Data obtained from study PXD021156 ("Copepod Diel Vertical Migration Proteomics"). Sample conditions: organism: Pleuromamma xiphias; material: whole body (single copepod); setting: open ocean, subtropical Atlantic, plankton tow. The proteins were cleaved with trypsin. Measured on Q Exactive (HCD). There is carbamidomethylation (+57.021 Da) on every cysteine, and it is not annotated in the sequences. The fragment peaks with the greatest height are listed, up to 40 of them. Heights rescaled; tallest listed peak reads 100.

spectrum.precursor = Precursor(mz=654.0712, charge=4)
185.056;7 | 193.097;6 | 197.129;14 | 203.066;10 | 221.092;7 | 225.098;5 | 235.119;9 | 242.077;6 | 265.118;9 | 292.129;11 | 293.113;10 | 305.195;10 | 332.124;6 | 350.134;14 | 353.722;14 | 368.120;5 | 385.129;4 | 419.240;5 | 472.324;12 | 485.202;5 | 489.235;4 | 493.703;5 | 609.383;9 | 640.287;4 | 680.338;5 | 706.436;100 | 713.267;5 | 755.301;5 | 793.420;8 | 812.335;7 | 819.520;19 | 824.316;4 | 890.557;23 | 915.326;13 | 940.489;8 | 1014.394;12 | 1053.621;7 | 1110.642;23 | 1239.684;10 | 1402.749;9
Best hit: DSGDGVTHM(ox)VPVYEGYALPHAILR
Probability correct: 0.80
Measured neutral mass: 2612.256 Da
Explained peaks:
m/z 472.324: y4
m/z 609.383: y5
m/z 305.195: y5^2
m/z 706.436: y6
m/z 353.722: y6^2
m/z 819.520: y7
m/z 890.557: y8
m/z 1053.621: y9
m/z 1110.642: y10
m/z 1239.684: y11
m/z 1402.749: y12
m/z 203.066: b2
m/z 185.056: b2-H2O
m/z 242.077: b3-H2O
m/z 193.097: int GY-CO
m/z 197.129: int VP
m/z 221.092: int GY
m/z 235.119: int PH
m/z 265.118: int YE-CO
m/z 292.129: int GYA
m/z 293.113: int YE
m/z 332.124: int YEG-H2O
m/z 350.134: int YEG
m/z 419.240: int ALPH
m/z 489.235: int PVYE